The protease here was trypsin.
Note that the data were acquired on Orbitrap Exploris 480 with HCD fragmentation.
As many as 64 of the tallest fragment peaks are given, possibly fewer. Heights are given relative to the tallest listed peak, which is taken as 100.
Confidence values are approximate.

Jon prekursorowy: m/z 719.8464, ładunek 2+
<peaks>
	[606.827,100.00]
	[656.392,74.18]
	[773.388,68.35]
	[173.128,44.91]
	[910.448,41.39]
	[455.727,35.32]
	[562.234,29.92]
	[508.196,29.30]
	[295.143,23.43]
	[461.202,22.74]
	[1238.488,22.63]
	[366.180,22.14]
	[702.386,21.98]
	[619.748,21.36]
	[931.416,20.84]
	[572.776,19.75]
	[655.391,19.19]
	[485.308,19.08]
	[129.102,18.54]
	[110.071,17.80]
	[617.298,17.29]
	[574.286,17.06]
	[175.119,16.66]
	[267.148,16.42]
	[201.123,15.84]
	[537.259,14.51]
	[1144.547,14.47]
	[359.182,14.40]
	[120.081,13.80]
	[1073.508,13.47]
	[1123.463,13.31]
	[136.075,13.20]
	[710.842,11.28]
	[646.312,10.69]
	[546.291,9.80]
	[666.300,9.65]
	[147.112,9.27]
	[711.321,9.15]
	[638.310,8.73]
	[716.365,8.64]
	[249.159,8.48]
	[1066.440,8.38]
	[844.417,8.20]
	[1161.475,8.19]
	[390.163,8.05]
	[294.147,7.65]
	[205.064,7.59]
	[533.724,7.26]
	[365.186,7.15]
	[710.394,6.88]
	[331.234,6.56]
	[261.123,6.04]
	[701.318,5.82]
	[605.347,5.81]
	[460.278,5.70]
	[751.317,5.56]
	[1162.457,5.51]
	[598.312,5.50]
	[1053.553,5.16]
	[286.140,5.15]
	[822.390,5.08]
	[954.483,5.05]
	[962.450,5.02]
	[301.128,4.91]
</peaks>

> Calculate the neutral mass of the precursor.
Taking the proton mass 1.00728 off the m/z and then multiplying by 2 gives 1437.678 Da.

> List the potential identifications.
FFAYHGVGQQER, confident

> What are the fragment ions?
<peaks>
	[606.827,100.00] [unknown]
	[656.392,74.18] [unknown]
	[773.388,68.35] [y7]
	[173.128,44.91] [unknown]
	[910.448,41.39] [y8]
	[455.727,35.32] [y8²⁺]
	[562.234,29.92] [unknown]
	[508.196,29.30] [unknown]
	[295.143,23.43] [b2]
	[461.202,22.74] [unknown]
	[1238.488,22.63] [unknown]
	[366.180,22.14] [b3]
	[702.386,21.98] [unknown]
	[619.748,21.36] [unknown]
	[931.416,20.84] [unknown]
	[572.776,19.75] [y10²⁺]
	[655.391,19.19] [unknown]
	[485.308,19.08] [unknown]
	[129.102,18.54] [unknown]
	[110.071,17.80] [imm H]
	[617.298,17.29] [y5]
	[574.286,17.06] [unknown]
	[175.119,16.66] [y1]
	[267.148,16.42] [a2]
	[201.123,15.84] [unknown]
	[537.259,14.51] [y9²⁺]
	[1144.547,14.47] [y10]
	[359.182,14.40] [unknown]
	[120.081,13.80] [imm F]
	[1073.508,13.47] [y9]
	[1123.463,13.31] [unknown]
	[136.075,13.20] [imm Y]
	[710.842,11.28] [parent-H2O²⁺]
	[646.312,10.69] [y11²⁺]
	[546.291,9.80] [unknown]
	[666.300,9.65] [b5]
	[147.112,9.27] [unknown]
	[711.321,9.15] [unknown]
	[638.310,8.73] [a5]
	[716.365,8.64] [y6]
	[249.159,8.48] [unknown]
	[1066.440,8.38] [unknown]
	[844.417,8.20] [unknown]
	[1161.475,8.19] [unknown]
	[390.163,8.05] [unknown]
	[294.147,7.65] [unknown]
	[205.064,7.59] [unknown]
	[533.724,7.26] [unknown]
	[365.186,7.15] [unknown]
	[710.394,6.88] [unknown]
	[331.234,6.56] [unknown]
	[261.123,6.04] [unknown]
	[701.318,5.82] [unknown]
	[605.347,5.81] [unknown]
	[460.278,5.70] [unknown]
	[751.317,5.56] [unknown]
	[1162.457,5.51] [unknown]
	[598.312,5.50] [unknown]
	[1053.553,5.16] [unknown]
	[286.140,5.15] [unknown]
	[822.390,5.08] [b7]
	[954.483,5.05] [unknown]
	[962.450,5.02] [unknown]
	[301.128,4.91] [unknown]
</peaks>

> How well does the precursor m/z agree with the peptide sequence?
Calculation gives m/z 719.8468, hence an error of -0.5 ppm.